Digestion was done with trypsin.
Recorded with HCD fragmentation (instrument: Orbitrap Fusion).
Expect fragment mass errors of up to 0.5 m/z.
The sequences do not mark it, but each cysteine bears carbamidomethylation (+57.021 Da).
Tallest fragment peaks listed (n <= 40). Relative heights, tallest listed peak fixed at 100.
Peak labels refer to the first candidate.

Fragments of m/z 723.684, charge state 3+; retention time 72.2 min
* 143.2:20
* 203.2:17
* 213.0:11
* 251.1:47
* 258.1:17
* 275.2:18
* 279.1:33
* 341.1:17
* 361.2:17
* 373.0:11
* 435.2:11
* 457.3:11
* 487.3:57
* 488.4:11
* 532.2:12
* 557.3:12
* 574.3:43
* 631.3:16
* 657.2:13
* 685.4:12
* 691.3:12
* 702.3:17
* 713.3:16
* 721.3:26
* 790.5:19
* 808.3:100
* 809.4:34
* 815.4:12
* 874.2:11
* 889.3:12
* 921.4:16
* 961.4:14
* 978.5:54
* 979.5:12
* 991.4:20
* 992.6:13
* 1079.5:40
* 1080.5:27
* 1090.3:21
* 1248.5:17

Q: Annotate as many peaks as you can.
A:
275.2,y2
487.3,y4
574.3,y5
721.3,y6
361.2,y6 2+
808.3,y7
921.4,y8
978.5,y9
1079.5,y10
279.1,b2
435.2,b4
532.2,b5
631.3,b6
702.3,b7
991.4,b9
1248.5,b12
258.1,y2-NH3
961.4,y9-NH3
251.1,a2
488.4,y4 iso1
809.4,y7 iso1
979.5,y9 iso1
992.6,b9 iso1
1080.5,y10 iso1

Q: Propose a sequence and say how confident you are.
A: FMVGPVACEVTGISFSPDQK [very high, 99%]

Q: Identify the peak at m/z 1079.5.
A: The peak at m/z 1079.5 belongs to y10, i.e. the last 10 residues (TGISFSPDQK), charge 1+.